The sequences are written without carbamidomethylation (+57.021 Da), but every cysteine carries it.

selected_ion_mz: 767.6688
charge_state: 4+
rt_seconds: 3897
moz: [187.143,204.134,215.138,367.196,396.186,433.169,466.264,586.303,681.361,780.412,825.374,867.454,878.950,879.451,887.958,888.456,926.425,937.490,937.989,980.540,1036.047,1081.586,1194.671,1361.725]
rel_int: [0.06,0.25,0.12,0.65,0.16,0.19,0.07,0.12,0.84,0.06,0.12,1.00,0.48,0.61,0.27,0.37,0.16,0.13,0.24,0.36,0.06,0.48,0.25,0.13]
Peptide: IKEQPFYRDAIPTQSVLTITSNVVYGK
Confidence in the match: 90%
Modifications: none | Calculated monoisotopic mass: 3066.6390 Da | Bonds covered: 10 of 26 | Residues whose order the peaks leave open: I1-I11, P12-T13, Q14-S15, T20-V23, G26-K27
Ions assigned: 187.143 is int. LT-CO, 204.134 is y2, 215.138 is int. LT, 367.196 is y3, 466.264 is y4, 681.361 is b11++, 780.412 is b13++, 867.454 is y8, 878.950 is b15-H2O++, 879.451 is b15-NH3++, 887.958 is b15++, 888.456 is b7-H2O, 937.490 is b16++, 937.989 is b16++ M+1, 980.540 is y9, 1036.047 is b18-NH3++, 1081.586 is y10, 1194.671 is y11, 1361.725 is b11

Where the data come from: Conditions of this sample: organism: Homo sapiens; material: dental calculus (archaeological); extract: SP3 protein extraction, trypsin digest. Enzyme: trypsin. Mass spectrometer used: Q Exactive.